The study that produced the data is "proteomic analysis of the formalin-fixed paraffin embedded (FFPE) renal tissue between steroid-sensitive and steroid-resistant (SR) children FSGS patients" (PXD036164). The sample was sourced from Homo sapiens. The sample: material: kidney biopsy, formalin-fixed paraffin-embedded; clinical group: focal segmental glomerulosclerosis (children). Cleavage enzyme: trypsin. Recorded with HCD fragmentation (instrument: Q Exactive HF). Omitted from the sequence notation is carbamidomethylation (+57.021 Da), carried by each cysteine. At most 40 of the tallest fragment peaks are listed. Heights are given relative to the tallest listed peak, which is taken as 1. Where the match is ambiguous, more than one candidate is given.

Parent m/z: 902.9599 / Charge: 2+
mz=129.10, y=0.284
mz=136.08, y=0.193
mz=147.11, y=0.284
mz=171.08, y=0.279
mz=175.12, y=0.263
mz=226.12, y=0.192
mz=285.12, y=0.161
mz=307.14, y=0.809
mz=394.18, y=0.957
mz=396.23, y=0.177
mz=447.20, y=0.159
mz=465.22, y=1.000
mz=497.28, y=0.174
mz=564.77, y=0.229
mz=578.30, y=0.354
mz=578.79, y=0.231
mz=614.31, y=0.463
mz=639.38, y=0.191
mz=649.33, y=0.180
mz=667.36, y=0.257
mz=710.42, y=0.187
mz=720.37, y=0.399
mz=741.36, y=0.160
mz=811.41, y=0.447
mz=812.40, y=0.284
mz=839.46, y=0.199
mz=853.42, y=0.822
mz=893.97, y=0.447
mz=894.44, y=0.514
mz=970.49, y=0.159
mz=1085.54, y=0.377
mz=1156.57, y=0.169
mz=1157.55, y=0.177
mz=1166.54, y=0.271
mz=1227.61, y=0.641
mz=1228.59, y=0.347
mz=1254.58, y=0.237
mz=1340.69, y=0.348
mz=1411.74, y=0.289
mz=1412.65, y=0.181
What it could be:
#1 VPQATK[+14.0157]AEMDAAIASCK (85%)
Formula: C75H129N21O26S2
Bond coverage: 12 of 16
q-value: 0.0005
Taxon: Homo sapiens
Precursor neutral mass: 1803.905 Da
Order not shown by the fragments: P2-A4, T5-K6, M9-D10
Peaks accounted for: y1-H2O = 129.10; y1 = 147.11; PQ internal = 226.12; y2 = 307.14; y3 = 394.18; b4 = 396.23; y4-H2O = 447.20; y4 = 465.22; y5 = 578.30; b11++ = 578.79; b12++ = 614.31; b6 = 639.38; y6 = 649.33; b7 = 710.42; y7 = 720.37; b8 = 839.46; y16++ = 853.42; parent-NH3++ = 894.44; b10 = 1085.54; b11 = 1156.57; y11 = 1166.54; b12 = 1227.61; b13 = 1340.69; b14 = 1411.74